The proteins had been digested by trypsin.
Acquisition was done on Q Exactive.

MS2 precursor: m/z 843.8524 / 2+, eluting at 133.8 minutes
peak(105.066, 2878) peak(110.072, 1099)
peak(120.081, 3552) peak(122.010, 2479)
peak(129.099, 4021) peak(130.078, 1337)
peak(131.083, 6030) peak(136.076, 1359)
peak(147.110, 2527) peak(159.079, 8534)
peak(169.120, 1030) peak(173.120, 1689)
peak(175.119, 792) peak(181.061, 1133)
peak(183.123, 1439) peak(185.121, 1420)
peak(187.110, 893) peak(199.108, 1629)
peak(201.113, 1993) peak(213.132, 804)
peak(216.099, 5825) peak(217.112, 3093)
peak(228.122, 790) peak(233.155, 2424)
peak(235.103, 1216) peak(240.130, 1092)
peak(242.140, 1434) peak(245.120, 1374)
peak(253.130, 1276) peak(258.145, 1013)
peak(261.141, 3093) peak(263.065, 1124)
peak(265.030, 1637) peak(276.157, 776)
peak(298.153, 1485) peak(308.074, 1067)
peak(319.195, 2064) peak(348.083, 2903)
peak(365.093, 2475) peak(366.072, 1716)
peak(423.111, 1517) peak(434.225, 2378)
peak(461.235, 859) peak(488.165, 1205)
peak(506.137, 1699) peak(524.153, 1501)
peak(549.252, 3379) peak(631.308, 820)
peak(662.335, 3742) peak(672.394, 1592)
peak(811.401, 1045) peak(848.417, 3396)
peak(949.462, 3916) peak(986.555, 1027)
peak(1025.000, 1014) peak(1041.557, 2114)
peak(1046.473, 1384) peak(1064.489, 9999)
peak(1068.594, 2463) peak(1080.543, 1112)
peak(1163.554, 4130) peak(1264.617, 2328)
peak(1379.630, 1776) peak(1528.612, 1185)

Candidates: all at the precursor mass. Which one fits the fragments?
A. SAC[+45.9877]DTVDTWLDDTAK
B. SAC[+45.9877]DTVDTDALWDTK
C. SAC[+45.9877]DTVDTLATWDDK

Choice A, SAC[+45.9877]DTVDTWLDDTAK.

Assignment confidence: 99%
Labelled peaks: 319.195 is y3 +TAK, 434.225 is y4 +D, 549.252 is y5 +D, 662.335 is y6 +L, 848.417 is y7 +W, 949.462 is y8 +T, 1064.489 is y9 +D, 1163.554 is y10 +V, 1264.617 is y11 +T, 1379.630 is y12 +D, 1528.612 is y13 +C[+45.9877], 159.079 is b2 +SA, 308.074 is b3 +C[+45.9877], 524.153 is b5 +DT, 1046.473 is y9-H2O, 506.137 is b5-H2O, 131.083 is a2, 265.030 is int C[+45.9877]D